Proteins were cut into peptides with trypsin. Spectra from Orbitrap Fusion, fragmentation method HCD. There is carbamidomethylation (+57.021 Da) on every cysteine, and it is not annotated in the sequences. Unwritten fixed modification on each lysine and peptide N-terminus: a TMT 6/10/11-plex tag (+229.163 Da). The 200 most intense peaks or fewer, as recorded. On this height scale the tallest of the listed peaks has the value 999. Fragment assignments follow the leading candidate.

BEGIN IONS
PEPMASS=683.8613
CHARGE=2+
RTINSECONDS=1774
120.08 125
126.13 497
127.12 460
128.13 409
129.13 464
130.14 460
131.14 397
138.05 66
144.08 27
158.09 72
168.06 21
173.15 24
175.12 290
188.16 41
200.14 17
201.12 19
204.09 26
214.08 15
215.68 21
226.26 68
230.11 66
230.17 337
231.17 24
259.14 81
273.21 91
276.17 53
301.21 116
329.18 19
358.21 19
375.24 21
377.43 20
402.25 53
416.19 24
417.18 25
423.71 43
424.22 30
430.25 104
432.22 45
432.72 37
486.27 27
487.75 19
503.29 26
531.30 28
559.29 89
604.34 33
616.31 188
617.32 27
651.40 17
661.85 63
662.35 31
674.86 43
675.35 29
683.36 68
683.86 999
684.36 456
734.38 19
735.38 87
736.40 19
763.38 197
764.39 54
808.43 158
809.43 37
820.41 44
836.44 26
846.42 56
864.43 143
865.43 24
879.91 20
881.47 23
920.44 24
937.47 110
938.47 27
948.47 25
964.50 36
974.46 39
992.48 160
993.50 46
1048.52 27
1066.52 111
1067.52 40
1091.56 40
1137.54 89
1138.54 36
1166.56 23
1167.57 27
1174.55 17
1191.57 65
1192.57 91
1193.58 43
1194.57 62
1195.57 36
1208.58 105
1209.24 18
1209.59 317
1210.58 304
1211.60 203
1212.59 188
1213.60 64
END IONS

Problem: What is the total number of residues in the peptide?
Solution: 10 residues long.

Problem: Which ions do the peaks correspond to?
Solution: 120.08 is F immonium | 126.13 is reporter | 127.12 is reporter | 128.13 is reporter | 129.13 is reporter | 130.14 is reporter | 131.14 is reporter | 158.09 is y1-NH3 | 175.12 is y1 | 201.12 is int(VT) | 230.11 is int(TQ) | 230.17 is intact tag | 231.17 is intact tag isotope | 259.14 is y2-NH3 | 273.21 is a1 | 276.17 is y2 | 301.21 is b1 | 329.18 is int(TQV) | 375.24 is y3 | 402.25 is a2 | 430.25 is b2 | 503.29 is y4 | 531.30 is a3 | 559.29 is b3 | 604.34 is y5 | 616.31 is b4 | 674.86 is parent-H2O^2+ | 683.86 is parent^2+ | 684.36 is parent^2+ isotope | 734.38 is y6-NH3 | 735.38 is a5 | 763.38 is b5 | 764.39 is b5 isotope | 808.43 is y7 | 809.43 is y7 isotope | 846.42 is b6-H2O | 864.43 is b6 | 865.43 is b6 isotope | 920.44 is y8-NH3 | 937.47 is y8 | 938.47 is y8 isotope | 992.48 is b7 | 993.50 is b7 isotope | 1066.52 is y9 | 1067.52 is y9 isotope | 1091.56 is b8

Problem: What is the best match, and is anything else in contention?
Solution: AEEGFTQVTR
How sure: 99%

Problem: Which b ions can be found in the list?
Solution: b1, b2, b3, b4, b5, b6, b7 and b8.